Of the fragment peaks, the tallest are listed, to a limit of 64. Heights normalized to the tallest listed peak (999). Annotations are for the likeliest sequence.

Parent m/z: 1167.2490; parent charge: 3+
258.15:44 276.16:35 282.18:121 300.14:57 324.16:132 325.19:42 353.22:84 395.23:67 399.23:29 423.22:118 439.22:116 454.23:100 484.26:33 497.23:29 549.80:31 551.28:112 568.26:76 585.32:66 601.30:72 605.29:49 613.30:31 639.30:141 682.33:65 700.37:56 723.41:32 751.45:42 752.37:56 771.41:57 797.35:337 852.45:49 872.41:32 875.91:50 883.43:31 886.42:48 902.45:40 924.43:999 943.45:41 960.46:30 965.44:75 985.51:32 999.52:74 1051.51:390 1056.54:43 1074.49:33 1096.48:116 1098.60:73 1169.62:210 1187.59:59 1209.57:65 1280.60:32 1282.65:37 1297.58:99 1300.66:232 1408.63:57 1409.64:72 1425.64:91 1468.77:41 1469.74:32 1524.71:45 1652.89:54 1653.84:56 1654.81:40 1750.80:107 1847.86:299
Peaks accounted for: y2 = 276.16, y3 = 439.22, y4 = 568.26, y5 = 639.30, y7 = 883.43, y9 = 1051.51, y11 = 1297.58, y12 = 1425.64, y13 = 1524.71, y15 = 1750.80, y15++ = 875.91, y16 = 1847.86, y16++ = 924.43, b4 = 399.23, b7 = 723.41, b8 = 852.45, b9 = 999.52, b11 = 1169.62, b12 = 1300.66, b16 = 1652.89, y2-H2O = 258.15, b12-H2O = 1282.65, PAL internal = 282.18, AMP internal = 300.14, PPE internal = 324.16, PNL internal = 325.19, PALA internal = 353.22, PPEV internal = 423.22, PNLE internal = 454.23, PAMIA internal = 484.26, PPEVQ internal = 551.28, PNLEF internal = 601.30, PAMIAE internal = 613.30, PPEVQM internal = 682.33, PNLEFV internal = 700.37
Possible sequences: {"LLGDPNLEFVAMPALAPPEVQMDPAMIAEYEK": "very high"}
Mods: none | Monoisotopic mass: 3498.7125 Da | Error: +3.6 ppm | Intensity explained: 71% | Bond coverage: 17 of 31 | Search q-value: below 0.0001 | Neutral mass: 3498.725 Da | Order not shown by the fragments: L1-D4, P5-L7, V10-A11, P13-A16, P18-E19, M22-D23, P24-A25, M26-I27, E31-K32

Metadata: The digest was prepared with trypsin. Method used for fragmentation: HCD.